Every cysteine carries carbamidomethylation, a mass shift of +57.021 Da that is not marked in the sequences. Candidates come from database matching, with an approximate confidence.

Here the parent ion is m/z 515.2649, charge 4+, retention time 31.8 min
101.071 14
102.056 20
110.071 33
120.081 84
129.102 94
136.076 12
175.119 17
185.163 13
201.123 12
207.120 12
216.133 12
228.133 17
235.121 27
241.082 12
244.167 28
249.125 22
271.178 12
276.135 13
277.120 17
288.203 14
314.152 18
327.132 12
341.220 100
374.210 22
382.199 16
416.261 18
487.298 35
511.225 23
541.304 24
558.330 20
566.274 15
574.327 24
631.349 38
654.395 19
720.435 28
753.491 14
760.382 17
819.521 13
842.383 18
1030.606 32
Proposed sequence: SKPSFPHFELQEGSAQLR
Chance of being right: 0.90
Mods: none
Formula: C92H140N26O28
Precursor mass error: -1.2 ppm
Intensity explained: 40%
Backbone bonds with an ion: 8 of 17
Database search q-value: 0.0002
Precursor neutral mass: 2057.030 Da
Residues the ladder does not order: S1-K2, P3-Q11
Fragment assignments: 175.119 [y1+] | 288.203 [y2+] | 416.261 [y3+] | 487.298 [y4+] | 574.327 [y5+] | 631.349 [y6+] | 760.382 [y7+] | 216.133 [b2+] | 271.178 [y2-NH3+] | 382.199 [b7-H2O++] | 511.225 [int(PHFE)] | 566.274 [int(PSFPH)] | 101.071 [Q immonium] | 102.056 [E immonium] | 110.071 [H immonium] | 120.081 [F immonium]

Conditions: This one is from Oryctolagus cuniculus cuniculus. Sample details: strain: paternal line R; material: spermatozoa. Protein digestion was performed with trypsin. Note that the instrument was TripleTOF 5600.